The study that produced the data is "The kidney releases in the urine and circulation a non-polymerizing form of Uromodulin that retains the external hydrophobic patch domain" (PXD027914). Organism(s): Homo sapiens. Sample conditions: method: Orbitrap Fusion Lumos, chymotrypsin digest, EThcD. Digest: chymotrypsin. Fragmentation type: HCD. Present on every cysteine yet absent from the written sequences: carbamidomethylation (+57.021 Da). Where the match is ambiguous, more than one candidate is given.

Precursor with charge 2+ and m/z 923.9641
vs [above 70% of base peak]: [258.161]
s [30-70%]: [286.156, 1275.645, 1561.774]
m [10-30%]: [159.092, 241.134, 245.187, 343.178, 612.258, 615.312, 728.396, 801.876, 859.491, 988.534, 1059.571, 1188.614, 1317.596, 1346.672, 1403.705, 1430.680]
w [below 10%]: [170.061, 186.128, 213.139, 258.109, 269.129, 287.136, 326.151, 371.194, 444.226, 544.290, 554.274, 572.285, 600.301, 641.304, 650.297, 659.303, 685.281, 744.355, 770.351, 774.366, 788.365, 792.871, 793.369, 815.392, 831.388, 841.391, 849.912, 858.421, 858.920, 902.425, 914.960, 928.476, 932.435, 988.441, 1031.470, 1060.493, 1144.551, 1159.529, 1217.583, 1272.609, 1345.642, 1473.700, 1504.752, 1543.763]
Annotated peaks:
159.092 immonium W
245.187 y2
258.109 int QE
258.161 a2
286.156 b2
287.136 int GTGA
343.178 b3
371.194 int QEL
444.226 b4
544.290 a6
554.274 b6-H2O
572.285 b6
641.304 b7-H2O
770.351 b8-H2O
788.365 b8
792.871 b16-H2O++
793.369 b16-NH3++
801.876 b16++
841.391 b9-H2O
849.912 b17-NH3++
858.421 b17++
858.920 b17++ isotope
859.491 y8
914.960 precursor-H2O++
988.441 b10
988.534 y9
1059.571 y10
1188.614 y11
1217.583 b12
1275.645 y12
1345.642 b14
1346.672 y13
1403.705 y14
1473.700 b15
1504.752 y15
1543.763 y16-H2O
1561.774 y16
Match: WVGTGASEAEKTGAQELL
Est. probability: 99%
Not ruled out: none close
Modified residues: none
Formula: C80H127N21O29
Monoisotopic mass: 1845.9109 Da
Cleavages seen: 14 of 17
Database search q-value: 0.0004
Source protein: Gelsolin (GSN, P06396)
Observed mass: 1845.914 Da
Residues whose order the peaks leave open: W1-V2, K11-T12, G13-A14